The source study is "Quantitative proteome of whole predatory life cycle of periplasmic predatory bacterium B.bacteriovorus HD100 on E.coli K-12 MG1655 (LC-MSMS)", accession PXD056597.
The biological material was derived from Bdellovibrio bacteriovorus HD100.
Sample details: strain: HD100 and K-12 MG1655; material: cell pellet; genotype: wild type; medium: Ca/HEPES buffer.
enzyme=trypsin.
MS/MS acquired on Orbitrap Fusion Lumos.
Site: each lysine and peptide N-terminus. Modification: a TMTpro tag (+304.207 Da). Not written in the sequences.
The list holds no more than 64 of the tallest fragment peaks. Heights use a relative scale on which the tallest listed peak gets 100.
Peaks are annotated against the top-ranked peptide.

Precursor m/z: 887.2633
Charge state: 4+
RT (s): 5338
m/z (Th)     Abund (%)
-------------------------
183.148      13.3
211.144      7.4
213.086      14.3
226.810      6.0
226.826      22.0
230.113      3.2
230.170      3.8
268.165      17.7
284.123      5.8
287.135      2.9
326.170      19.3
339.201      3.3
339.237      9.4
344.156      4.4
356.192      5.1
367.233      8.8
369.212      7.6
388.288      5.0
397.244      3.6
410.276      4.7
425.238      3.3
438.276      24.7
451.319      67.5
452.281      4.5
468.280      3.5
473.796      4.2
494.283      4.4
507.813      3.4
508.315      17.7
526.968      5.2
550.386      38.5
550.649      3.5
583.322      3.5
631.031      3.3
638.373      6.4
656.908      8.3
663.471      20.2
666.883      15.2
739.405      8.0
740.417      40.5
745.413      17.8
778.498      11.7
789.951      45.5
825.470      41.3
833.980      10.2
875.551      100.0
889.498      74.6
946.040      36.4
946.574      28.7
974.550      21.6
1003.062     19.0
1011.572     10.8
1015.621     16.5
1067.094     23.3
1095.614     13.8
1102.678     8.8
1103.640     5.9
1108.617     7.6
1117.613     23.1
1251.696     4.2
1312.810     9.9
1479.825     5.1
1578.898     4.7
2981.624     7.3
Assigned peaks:
451.32  y1 +K
550.39  y2 +V
663.47  y3 +L
778.50  y4 +D
875.55  y5 +P
438.28  y5++
473.80  y6++ +A
1102.68  y8 +GV
1312.81  y10 +PI
656.91  y10++
452.28  b1 +F
583.32  b2 +M
1015.62  b3 +K
508.32  b3++
638.37  b5++ +PY
666.88  b6++ +G
1479.83  b7 +F
740.42  b7++
1578.90  b8 +V
789.95  b8++
825.47  b9++ +A
889.50  b10++ +Q
946.04  b11++ +L
974.55  b12++ +G
1003.06  b13++ +G
1067.09  b14++ +Q
1117.61  b15++ +T
1108.62  b15-H2O++
183.15  int PI-CO
211.14  int PI
213.09  int PD
230.11  int QT
268.17  int PIG
284.12  int APD
287.14  int GQT
326.17  int PDL
344.16  int GGQT
356.19  int QLGG
367.23  int PIGV
369.21  int TPIG
425.24  int PDLV
Possible sequences:
1. FMKPYGFVAQLGGQTPIGVAPDLVK | 99%
Modified residues: only the fixed ones; Monoisotopic mass: 3545.0302 Da; Matched intensity: 81%; Backbone bonds with an ion: 21 of 24; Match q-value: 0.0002; Measured neutral mass: 3545.024 Da; Order not fixed by the main ion series: P4-Y5, P16-I17, G18-V19